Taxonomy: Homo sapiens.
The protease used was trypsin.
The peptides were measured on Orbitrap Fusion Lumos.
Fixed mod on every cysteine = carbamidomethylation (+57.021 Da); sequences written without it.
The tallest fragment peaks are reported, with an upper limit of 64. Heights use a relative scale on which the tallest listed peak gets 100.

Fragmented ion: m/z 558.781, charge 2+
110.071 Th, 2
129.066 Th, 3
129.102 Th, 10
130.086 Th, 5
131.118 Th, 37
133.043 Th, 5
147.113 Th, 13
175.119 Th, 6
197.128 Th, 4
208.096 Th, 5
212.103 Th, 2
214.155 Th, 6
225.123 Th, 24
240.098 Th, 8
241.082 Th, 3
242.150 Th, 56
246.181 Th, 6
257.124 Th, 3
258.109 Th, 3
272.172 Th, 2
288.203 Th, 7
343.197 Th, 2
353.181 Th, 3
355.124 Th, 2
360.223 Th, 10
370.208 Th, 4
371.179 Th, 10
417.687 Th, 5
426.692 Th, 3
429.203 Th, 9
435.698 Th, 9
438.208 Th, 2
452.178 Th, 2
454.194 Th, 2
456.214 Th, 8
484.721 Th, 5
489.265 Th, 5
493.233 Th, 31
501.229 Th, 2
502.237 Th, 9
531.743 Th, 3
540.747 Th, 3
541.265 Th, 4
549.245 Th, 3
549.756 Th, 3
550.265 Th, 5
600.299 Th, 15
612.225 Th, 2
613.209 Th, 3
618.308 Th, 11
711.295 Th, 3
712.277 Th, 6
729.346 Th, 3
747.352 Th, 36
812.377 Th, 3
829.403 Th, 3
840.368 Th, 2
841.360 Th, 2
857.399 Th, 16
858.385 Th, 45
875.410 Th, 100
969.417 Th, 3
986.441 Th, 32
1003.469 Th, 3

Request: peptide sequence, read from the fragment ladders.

With m/z 558.781 and charge 2+, the precursor has a neutral mass of 1115.547 Da.

With water plus a proton (19.018) as the starting point, the y ladder from the C-terminus reads:
y1 147.113: +128.095 = K
y2 246.181: +99.068 = V
y3 360.223: +114.042 = N
y4 489.265: +129.042 = E
y5 618.308: +129.043 = perhaps E
y6 747.352: +129.044 = E
y7 875.410: +128.058 = Q
y8 1003.469: +128.059 = Q
Intact peptide (MH+) less the final y ion: 113.09 = L/I

b ions, from the N-terminus, starting at a proton (1.007):
b2 242.150: +241.143 = a gap that fits L/I + Q (order open)
b3 370.208: +128.058 = Q

From these steps alone: LQQE[129.043 Da]ENVK. Read L as L or I.

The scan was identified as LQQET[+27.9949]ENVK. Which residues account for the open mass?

- T[+27.9949]: calculated 129.043, observed 129.043
Its calculated mass is 1115.546 Da, and the precursor gives 1115.547.

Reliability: 90%
Fragment assignments: 129.102 -> y1-H2O+, 130.086 -> y1-NH3+, 147.113 -> y1+, 214.155 -> a2+, 225.123 -> b2-NH3+, 240.098 -> int QE-H2O, 242.150 -> b2+, 246.181 -> y2+, 257.124 -> int QQ, 258.109 -> int QE, 343.197 -> y3-NH3+, 353.181 -> b3-NH3+, 360.223 -> y3+, 370.208 -> b3+, 429.203 -> y7-H2O++, 438.208 -> y7++, 489.265 -> y4+, 493.233 -> y8-H2O++, 502.237 -> y8++, 550.265 -> p-NH3++, 600.299 -> y5-H2O+, 618.308 -> y5+, 729.346 -> y6-H2O+, 747.352 -> y6+, 857.399 -> y7-H2O+, 858.385 -> y7-NH3+, 875.410 -> y7+, 986.441 -> y8-NH3+, 1003.469 -> y8+